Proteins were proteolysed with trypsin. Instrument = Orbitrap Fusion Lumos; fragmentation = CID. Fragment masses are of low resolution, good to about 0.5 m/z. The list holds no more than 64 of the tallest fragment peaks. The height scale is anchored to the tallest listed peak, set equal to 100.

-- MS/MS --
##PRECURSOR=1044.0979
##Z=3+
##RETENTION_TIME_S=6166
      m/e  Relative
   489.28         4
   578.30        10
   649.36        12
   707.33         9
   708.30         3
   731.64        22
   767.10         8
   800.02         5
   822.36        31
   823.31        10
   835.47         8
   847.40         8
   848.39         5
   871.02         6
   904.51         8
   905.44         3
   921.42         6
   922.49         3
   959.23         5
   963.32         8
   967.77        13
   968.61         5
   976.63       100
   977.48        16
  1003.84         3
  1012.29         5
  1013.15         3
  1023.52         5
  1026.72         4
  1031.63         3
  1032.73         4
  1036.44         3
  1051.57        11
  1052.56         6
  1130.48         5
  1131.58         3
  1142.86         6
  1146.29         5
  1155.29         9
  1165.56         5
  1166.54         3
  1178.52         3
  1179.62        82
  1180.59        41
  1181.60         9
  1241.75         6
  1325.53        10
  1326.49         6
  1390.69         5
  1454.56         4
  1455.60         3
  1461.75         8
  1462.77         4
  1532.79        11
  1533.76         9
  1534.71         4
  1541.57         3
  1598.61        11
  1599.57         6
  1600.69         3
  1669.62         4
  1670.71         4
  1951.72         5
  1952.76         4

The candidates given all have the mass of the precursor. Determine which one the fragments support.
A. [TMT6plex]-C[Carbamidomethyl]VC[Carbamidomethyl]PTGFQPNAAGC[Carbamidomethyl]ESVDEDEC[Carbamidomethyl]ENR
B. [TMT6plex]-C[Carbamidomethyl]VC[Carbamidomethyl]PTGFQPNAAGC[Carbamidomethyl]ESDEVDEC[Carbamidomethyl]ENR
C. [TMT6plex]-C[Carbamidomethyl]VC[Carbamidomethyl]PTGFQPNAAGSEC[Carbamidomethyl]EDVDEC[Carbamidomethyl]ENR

Candidate C. Matches (b and y ions) = 23 for A, 24 for B and 27 for C.

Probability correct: 0.99
Peak annotations:
489.28 b2
578.30 y4
649.36 b3
707.33 y5
708.30 y5 13C
731.64 b11^2+
767.10 b12^2+
800.02 y13^2+
822.36 y6
823.31 y6 13C
835.47 y14^2+
847.40 b5
848.39 b5 13C
871.02 y15^2+
904.51 b6
905.44 b6 13C
921.42 y7
922.49 y7 13C
967.77 y17-H2O^2+ or y17-NH3^2+
976.63 y17^2+
1023.52 a7
1031.63 y18-H2O^2+
1036.44 y8
1051.57 b7
1052.56 b7 13C
1155.29 b19^2+
1165.56 y9
1166.54 y9 13C
1179.62 b8
1180.59 b8 13C
1241.75 y22^2+
1325.53 y10
1326.49 y10 13C
1390.69 b10
1454.56 y11
1455.60 y11 13C
1461.75 b11
1462.77 b11 13C
1532.79 b12
1533.76 b12 13C
1541.57 y12
1598.61 y13
1599.57 y13 13C
1669.62 y14
1670.71 y14 13C
1951.72 y17
1952.76 y17 13C